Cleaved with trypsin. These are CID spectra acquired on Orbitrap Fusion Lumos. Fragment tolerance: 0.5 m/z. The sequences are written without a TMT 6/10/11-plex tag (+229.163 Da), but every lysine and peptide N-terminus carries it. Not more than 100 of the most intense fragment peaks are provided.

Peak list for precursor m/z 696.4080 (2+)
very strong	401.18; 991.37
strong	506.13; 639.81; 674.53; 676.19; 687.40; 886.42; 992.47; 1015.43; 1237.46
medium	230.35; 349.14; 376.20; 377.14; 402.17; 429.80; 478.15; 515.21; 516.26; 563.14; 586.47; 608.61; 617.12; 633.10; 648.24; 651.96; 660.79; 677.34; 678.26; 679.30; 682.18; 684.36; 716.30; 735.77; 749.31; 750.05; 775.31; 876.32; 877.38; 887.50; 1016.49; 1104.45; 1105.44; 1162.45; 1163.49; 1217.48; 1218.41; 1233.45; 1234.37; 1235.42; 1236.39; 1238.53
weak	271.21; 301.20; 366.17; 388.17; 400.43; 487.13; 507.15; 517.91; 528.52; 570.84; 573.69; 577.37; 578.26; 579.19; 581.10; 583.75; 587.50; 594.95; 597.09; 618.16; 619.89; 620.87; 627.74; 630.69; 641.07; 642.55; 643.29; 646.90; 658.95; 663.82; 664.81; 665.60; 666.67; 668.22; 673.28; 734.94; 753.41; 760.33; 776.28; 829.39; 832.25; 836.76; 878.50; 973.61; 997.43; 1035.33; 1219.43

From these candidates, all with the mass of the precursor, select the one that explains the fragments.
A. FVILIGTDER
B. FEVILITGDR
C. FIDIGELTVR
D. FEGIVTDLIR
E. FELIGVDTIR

Candidate D.

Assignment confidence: 99%
Identified fragments: 349.14 -> a1, 377.14 -> b1, 401.18 -> y3, 402.17 -> y3 isotope, 478.15 -> a2, 506.13 -> b2, 507.15 -> b2 isotope, 563.14 -> b3, 617.12 -> y5, 618.16 -> y5 isotope, 648.24 -> a4, 676.19 -> b4, 677.34 -> b4 isotope, 687.40 -> prec-H2O^2, 716.30 -> y6, 775.31 -> b5, 776.28 -> b5 isotope, 829.39 -> y7, 876.32 -> b6, 886.42 -> y8, 887.50 -> y8 isotope, 991.37 -> b7, 992.47 -> b7 isotope, 997.43 -> y9-H2O, 1015.43 -> y9, 1016.49 -> y9 isotope, 1104.45 -> b8, 1105.44 -> b8 isotope, 1217.48 -> b9, 1218.41 -> b9 isotope